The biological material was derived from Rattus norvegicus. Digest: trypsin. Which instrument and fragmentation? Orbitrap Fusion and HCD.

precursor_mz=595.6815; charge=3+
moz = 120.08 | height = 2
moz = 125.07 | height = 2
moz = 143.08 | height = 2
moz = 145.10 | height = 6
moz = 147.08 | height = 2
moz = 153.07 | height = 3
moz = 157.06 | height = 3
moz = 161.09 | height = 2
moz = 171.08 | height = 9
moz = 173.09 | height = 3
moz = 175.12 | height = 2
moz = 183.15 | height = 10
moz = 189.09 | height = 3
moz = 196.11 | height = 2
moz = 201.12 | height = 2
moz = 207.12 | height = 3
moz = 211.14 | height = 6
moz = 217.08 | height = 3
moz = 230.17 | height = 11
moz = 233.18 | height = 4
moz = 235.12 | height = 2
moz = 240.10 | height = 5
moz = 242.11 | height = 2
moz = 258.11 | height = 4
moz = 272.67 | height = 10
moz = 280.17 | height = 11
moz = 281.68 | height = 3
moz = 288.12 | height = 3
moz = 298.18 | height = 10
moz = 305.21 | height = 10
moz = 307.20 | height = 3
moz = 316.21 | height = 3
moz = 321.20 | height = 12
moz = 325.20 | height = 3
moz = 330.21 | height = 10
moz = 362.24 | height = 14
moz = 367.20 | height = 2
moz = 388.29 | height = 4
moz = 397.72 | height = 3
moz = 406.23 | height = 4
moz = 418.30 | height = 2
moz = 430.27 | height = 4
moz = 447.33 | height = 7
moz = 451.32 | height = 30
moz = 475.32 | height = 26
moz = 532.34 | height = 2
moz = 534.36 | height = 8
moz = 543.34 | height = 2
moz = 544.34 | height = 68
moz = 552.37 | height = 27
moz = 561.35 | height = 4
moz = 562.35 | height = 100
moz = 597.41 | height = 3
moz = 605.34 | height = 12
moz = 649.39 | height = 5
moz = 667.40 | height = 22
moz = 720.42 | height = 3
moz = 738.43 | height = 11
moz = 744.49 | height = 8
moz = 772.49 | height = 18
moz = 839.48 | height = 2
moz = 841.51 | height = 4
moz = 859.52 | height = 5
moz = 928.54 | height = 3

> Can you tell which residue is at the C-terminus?
Lysine (K)

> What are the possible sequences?
[TMTpro]-GLSPLSSTADTK[TMTpro] (99%)

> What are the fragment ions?
451.32 -> y(1), 552.37 -> y(2), 667.40 -> y(3), 738.43 -> y(4), 839.48 -> y(5), 362.24 -> b(1), 475.32 -> b(2), 562.35 -> b(3), 772.49 -> b(5), 859.52 -> b(6), 649.39 -> y(3)-H2O, 325.20 -> y(3)-H2O^2, 720.42 -> y(4)-H2O, 544.34 -> b(3)-H2O, 841.51 -> b(6)-H2O, 928.54 -> b(7)-H2O, 447.33 -> a(2), 534.36 -> a(3), 744.49 -> a(5), 145.10 -> int. TA-CO, 161.09 -> int. ST-CO, 171.08 -> int. ST-H2O, 173.09 -> int. TA, 183.15 -> int. PL-CO, 189.09 -> int. ST, 201.12 -> int. LS, 211.14 -> int. PL, 217.08 -> int. DT, 280.17 -> int. LSP-H2O, 288.12 -> int. TAD, 298.18 -> int. LSP, 305.21 -> cleaved tag